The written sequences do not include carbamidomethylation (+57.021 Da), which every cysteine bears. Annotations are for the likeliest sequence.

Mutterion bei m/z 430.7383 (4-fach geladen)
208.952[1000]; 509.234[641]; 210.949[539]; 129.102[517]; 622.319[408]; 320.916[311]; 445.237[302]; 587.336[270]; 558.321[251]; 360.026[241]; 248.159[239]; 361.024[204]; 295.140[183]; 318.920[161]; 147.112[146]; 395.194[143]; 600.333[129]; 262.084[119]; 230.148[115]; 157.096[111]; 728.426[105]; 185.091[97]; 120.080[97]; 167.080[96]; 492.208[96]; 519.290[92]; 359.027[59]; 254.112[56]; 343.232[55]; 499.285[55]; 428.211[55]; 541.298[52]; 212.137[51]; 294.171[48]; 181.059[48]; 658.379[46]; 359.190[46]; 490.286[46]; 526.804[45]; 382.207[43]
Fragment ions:
147.112 → y1+ +K
248.159 → y2+ +T
395.194 → y3+ +M(+15.99)
509.234 → y4+ +N
622.319 → y5+ +L
230.148 → b2+ +KT
343.232 → b3+ +L
600.333 → b5+ +QE
728.426 → b6+ +K
129.102 → y1-H2O+
445.237 → y4-CH4SO+
492.208 → y4-NH3+
558.321 → y5-CH4SO+
212.137 → b2-H2O+
541.298 → b10-NH3++
499.285 → int. LQEK
Likeliest peptide: KTLQEKPSSVLNM(+15.99)TK
How sure: 99%
Modifications: oxidation on M13
Elemental formula: C73H130N20O25S
Error: +0.2 ppm
Matched intensity: 45%
Cleavages seen: 9 of 14
Source protein: Death-associated protein-like 1 (dapl1, Q28CI6)
Location: 47-61
Precursor neutral mass: 1718.924 Da
Order not fixed by the main ion series: K1-T2, Q4-E5, P7-V10

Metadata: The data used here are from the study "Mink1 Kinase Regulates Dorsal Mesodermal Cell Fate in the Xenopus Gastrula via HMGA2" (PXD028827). Organism of origin: Xenopus tropicalis. Recorded for this sample: material: whole embryo lysate, soluble fraction; genotype: mink1 crispant; treatment: Cas9 with mink1 sgRNA injection; time: stage 12. The measurements were made on LTQ Orbitrap Elite.